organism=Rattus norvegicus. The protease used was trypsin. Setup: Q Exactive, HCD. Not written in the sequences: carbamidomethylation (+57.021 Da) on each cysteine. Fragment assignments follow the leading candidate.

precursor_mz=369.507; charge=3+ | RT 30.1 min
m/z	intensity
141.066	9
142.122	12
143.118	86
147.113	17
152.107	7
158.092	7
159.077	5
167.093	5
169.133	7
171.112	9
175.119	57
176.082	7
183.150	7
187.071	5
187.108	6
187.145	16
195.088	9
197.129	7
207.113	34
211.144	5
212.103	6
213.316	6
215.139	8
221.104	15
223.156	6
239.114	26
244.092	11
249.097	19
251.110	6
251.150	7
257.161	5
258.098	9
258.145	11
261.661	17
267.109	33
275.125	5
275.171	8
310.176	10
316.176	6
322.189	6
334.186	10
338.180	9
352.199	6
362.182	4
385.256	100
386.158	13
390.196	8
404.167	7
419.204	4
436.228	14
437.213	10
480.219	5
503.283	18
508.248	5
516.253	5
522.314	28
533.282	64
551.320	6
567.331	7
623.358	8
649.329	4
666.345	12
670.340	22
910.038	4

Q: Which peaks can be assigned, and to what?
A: 158.092 (y1-NH3), 175.119 (y1), 239.114 (a2), 249.097 (b2-H2O), 267.109 (b2), 338.180 (y2), 352.199 (a3), 362.182 (b3-H2O), 419.204 (b4-H2O), 437.213 (b4), 508.248 (b5)

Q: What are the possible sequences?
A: HELGANM(+15.99)YR
Estimated confidence: confident, 99%

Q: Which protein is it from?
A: Choline dehydrogenase, mitochondrial (Chdh, Q6UPE0), residues 178 to 186; it is shared, with other genes numbering 1.

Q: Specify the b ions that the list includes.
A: b2, b4 and b5.

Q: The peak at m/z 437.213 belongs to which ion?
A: The identity of the m/z 437.213 peak is b4: the first 4 residues (HELG), charge 1+.